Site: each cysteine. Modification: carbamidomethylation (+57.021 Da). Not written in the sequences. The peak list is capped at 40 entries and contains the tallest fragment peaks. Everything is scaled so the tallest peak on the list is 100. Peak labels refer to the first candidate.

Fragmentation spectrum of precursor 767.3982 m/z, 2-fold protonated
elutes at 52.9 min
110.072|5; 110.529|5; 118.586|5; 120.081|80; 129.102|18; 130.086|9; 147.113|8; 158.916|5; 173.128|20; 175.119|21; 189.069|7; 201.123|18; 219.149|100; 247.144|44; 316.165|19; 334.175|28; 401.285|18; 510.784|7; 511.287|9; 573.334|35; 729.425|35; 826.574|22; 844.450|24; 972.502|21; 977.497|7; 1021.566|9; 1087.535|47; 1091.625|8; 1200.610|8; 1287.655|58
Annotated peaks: 175.119 is y1 +R; 401.285 is y3 +LI; 573.334 is y5 +GD; 729.425 is y7 +GV; 844.450 is y8 +D; 972.502 is y9 +Q; 1087.535 is y10 +D; 1200.610 is y11 +L; 1287.655 is y12 +S; 247.144 is b2 +FV; 334.175 is b3 +S; 316.165 is b3-H2O; 219.149 is a2; 173.128 is int. SL-CO; 201.123 is int. SL; 120.081 is F immonium
First choice: FVSLDQDGVGDLIR, very strong
Mods: none
Chemical formula: C67H108N18O23
Monoisotopic mass: 1532.7835 Da
Mass error: -1.1 ppm
Bond coverage: 9 of 13
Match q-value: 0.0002
Organism: Caulobacter vibrioides
Measured neutral mass: 1532.782 Da
Specificity: one end was not made by the enzyme

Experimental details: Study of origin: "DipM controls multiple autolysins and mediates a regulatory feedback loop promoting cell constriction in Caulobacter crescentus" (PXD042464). Sample: Caulobacter vibrioides. Experimental condition: strain: NA1000 derivative; material: cells; extract: anti-FLAG co-immunoprecipitation after formaldehyde crosslinking. The protease here was trypsin. For these measurements the instrument was Q Exactive Plus and fragmentation was done by HCD.